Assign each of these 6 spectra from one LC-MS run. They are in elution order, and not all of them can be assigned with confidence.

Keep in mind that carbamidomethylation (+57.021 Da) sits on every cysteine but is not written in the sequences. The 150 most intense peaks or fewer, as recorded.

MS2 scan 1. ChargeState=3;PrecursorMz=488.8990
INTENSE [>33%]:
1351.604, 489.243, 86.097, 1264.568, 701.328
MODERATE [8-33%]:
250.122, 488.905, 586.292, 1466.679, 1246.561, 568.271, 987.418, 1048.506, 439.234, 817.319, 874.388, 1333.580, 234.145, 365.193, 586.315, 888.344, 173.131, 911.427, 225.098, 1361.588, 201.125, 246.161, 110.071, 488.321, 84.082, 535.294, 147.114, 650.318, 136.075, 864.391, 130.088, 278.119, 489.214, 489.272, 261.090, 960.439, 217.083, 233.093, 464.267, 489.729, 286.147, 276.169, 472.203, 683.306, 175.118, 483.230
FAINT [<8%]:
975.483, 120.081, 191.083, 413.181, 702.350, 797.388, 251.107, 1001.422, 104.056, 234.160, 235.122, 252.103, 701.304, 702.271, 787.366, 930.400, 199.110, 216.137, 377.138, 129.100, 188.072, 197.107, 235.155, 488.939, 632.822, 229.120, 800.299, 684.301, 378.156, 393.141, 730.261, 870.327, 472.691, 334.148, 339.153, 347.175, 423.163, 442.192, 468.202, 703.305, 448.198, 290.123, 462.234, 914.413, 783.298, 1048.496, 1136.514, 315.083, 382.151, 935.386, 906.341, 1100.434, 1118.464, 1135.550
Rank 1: LSESHNFDAVMSK
Est. probability: 99%
Formula: C62H97N17O22S
Share of listed intensity explained: 38%
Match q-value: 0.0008
Organism: Schistosoma haematobium
Matched peaks: K-NH3 immonium 84.082 | L/I immonium 86.097 | M immonium 104.056 | H immonium 110.071 | F immonium 120.081 | y(1)-NH3 130.088 | y(1) 147.114 | a(2) 173.131 | b(2) 201.125 | y(2)-H2O 216.137 | y(2) 234.145 | y(3)-H2O 347.175 | y(3) 365.193 | parent-NH3+++ 483.230 | y(5) 535.294 | y(10)++ 568.271 | y(6) 650.318 | y(7) 797.388 | y(8) 911.427 | b(8) 930.400 | b(9) 1001.422 | y(9) 1048.496 | y(11)-H2O 1246.561 | y(11) 1264.568 | y(12)-H2O 1333.580 | y(12) 1351.604

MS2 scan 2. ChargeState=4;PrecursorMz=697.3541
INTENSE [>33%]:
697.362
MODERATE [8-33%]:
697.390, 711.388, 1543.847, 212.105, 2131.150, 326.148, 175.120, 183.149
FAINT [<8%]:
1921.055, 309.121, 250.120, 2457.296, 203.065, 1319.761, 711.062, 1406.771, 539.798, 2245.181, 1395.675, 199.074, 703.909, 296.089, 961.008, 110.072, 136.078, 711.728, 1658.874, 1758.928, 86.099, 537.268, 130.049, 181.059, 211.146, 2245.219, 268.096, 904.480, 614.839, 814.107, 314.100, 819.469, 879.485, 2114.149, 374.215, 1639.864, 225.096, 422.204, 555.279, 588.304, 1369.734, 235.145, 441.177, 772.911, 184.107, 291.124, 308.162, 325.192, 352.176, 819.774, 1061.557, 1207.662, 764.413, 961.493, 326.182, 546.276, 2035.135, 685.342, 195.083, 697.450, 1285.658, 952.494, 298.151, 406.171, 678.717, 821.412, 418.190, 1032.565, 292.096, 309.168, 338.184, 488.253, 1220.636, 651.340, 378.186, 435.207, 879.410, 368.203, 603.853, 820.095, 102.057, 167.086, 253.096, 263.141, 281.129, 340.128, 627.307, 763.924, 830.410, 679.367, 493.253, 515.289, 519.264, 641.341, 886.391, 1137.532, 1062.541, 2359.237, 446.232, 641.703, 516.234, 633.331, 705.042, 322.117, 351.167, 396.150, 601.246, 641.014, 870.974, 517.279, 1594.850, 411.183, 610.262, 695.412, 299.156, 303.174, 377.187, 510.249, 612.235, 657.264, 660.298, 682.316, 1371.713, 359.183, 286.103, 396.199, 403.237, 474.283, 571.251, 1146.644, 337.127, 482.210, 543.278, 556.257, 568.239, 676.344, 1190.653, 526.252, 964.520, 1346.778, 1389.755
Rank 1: [Acetyl]-SSDPNNPIYVNHSIKPNRPPNIDR
Est. probability: 90%
Formula: C120H188N38O39
Share of listed intensity explained: 40%
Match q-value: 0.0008
Matched peaks: L/I immonium 86.099 | a(1) 102.057 | H immonium 110.072 | b(1) 130.049 | Y immonium 136.078 | y(1) 175.120 | b(2)-H2O 199.074 | b(3)-H2O 314.100 | int. PNN 326.148 | int. HSI 338.184 | int. PNR 368.203 | int. YVN 377.187 | y(3) 403.237 | int. DPNN 441.177 | int. NPIY 488.253 | y(13)+++ 515.289 | y(4) 517.279 | int. PPNID 537.268 | y(9)++ 539.798 | y(10)++ 603.853 | parent++++ 697.362 | y(12)++ 703.909 | y(6) 711.388 | y(13)-NH3++ 763.924 | y(9)-NH3 1061.557 | y(22)++ 1285.658 | y(11) 1319.761 | y(12)-NH3 1389.755 | y(12) 1406.771 | y(13) 1543.847 | y(14)-H2O 1639.864

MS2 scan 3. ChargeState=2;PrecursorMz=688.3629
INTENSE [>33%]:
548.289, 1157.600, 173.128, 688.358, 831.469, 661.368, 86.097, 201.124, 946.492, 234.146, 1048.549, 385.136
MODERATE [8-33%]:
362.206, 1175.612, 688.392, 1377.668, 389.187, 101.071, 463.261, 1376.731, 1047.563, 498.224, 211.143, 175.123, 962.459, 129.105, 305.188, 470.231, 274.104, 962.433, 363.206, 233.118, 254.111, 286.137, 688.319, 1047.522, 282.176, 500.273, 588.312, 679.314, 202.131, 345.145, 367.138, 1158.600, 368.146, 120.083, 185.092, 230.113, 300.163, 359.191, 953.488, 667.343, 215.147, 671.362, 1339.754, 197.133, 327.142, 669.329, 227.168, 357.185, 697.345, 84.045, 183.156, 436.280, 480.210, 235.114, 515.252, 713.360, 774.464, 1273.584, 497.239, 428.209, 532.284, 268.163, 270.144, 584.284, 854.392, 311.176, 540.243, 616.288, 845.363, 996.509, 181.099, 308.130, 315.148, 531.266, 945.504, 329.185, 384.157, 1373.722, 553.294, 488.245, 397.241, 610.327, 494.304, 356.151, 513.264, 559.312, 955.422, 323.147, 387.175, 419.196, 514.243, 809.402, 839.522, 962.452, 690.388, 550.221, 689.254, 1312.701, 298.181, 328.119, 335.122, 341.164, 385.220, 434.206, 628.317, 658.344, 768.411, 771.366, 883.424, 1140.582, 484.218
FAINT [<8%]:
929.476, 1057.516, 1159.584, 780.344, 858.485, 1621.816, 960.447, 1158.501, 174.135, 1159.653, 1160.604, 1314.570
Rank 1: SIQTDGLLWGASK
Est. probability: 99%
Formula: C61H98N16O20
Share of listed intensity explained: 37%
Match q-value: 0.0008
Matched peaks: Q-NH3 immonium 84.045 | L/I immonium 86.097 | Q immonium 101.071 | y(1)-H2O 129.105 | a(2) 173.128 | b(2) 201.124 | y(2) 234.146 | int. TDG 274.104 | y(3) 305.188 | b(3)-H2O 311.176 | int. WGA 315.148 | b(3) 329.185 | int. QTD 345.145 | y(4) 362.206 | y(5)-NH3 531.266 | y(5) 548.289 | y(11)++ 588.312 | y(6) 661.368 | b(7)-H2O 697.345 | y(7) 774.464 | y(8) 831.469 | y(9)-NH3 929.476 | y(9) 946.492 | b(9)-H2O 996.509 | y(10) 1047.563 | y(11)-H2O 1157.600 | y(11)-H2O isotope 1158.600 | y(11) 1175.612

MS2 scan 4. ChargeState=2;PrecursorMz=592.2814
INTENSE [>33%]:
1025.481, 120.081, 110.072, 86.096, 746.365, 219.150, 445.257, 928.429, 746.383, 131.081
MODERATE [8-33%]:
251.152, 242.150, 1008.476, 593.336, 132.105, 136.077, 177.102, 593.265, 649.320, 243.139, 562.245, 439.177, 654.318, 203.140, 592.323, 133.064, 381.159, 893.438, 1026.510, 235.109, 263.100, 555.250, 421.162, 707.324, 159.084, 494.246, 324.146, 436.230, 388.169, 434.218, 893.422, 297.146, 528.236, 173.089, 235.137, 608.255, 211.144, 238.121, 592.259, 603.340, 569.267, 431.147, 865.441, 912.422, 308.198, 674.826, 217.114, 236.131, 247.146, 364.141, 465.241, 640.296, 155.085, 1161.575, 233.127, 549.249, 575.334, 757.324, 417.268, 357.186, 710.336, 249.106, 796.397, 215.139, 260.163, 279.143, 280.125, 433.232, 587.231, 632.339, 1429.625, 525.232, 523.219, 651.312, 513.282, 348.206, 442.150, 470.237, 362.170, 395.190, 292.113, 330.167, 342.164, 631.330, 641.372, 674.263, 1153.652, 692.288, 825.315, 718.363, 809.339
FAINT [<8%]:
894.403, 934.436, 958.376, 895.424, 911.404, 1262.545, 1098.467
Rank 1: unassigned

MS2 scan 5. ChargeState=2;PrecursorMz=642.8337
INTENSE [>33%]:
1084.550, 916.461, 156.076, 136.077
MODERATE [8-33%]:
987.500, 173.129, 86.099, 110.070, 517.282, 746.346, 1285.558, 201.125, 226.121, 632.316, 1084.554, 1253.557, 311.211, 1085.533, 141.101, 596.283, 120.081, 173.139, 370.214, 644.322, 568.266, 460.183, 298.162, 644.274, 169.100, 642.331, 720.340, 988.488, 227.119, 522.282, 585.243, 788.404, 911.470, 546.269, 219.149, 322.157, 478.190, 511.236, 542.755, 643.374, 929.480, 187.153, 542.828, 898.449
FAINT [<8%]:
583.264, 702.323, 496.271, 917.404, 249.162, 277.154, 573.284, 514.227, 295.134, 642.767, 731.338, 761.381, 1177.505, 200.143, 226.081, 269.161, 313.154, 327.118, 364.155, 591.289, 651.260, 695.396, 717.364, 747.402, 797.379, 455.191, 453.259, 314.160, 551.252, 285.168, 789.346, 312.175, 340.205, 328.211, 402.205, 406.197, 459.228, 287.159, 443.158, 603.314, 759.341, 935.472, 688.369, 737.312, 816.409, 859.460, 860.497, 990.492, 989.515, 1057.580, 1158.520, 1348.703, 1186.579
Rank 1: unidentified

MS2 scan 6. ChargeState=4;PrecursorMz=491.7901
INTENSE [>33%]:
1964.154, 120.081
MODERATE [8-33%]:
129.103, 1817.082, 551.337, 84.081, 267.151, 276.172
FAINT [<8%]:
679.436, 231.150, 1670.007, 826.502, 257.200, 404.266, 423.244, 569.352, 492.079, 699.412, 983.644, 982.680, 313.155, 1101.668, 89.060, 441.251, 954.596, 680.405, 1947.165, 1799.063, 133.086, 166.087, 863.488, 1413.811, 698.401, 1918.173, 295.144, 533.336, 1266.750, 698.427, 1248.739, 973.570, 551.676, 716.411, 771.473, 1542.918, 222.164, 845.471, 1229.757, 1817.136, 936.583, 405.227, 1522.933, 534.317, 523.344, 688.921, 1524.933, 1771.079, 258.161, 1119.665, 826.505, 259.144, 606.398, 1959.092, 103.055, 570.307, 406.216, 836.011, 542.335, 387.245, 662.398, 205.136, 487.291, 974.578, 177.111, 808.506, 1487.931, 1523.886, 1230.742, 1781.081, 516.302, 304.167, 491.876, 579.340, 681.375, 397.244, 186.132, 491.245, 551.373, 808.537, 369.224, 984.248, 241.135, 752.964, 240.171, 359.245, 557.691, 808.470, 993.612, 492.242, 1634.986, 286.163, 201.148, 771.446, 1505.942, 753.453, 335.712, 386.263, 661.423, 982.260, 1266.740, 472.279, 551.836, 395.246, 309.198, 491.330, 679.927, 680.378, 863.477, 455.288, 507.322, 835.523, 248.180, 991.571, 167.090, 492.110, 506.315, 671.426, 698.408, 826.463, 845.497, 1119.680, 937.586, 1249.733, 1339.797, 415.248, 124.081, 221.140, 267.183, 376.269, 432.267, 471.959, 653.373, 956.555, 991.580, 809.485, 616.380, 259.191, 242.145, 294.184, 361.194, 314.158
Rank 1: unidentified

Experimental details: This sample is of Schistosoma haematobium origin. Recorded for this sample: run type: fraction series; strain: Egyptian strain; extract: OFFGEL fraction, trypsin digest; fraction: 8. Enzymatic digestion was performed using trypsin. The mass spectrometer was TripleTOF 5600.